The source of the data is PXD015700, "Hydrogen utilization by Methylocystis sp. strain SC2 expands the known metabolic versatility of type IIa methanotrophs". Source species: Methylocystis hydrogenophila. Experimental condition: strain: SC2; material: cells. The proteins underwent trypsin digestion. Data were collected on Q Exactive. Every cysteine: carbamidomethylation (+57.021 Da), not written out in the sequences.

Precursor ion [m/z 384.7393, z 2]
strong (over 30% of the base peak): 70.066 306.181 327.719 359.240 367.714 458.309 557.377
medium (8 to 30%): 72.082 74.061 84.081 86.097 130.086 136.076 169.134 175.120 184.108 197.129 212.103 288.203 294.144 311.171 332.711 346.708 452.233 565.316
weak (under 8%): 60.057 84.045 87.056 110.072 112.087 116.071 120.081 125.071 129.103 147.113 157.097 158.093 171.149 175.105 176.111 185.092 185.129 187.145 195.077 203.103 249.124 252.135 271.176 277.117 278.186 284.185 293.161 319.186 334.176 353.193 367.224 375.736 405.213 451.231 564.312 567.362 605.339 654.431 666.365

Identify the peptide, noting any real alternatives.
NPVVALR
ID confidence: 0.99
Other candidates: nothing close

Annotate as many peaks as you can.
70.066 immonium P
72.082 immonium V
86.097 immonium L/I
87.056 a1
112.087 immonium R-NH3
158.093 y1-NH3
169.134 PV-CO internal
175.120 y1
184.108 a2
185.129 AL internal
195.077 b2-NH3
197.129 PV internal
212.103 b2
271.176 y2-NH3
288.203 y2
293.161 b3-H2O
294.144 b3-NH3
311.171 b3
327.719 y6 2+
359.240 y3
375.736 precursor-H2O 2+
458.309 y4
557.377 y5
654.431 y6

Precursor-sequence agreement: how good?
By calculation the m/z is 384.7400, which means an error of -1.7 ppm.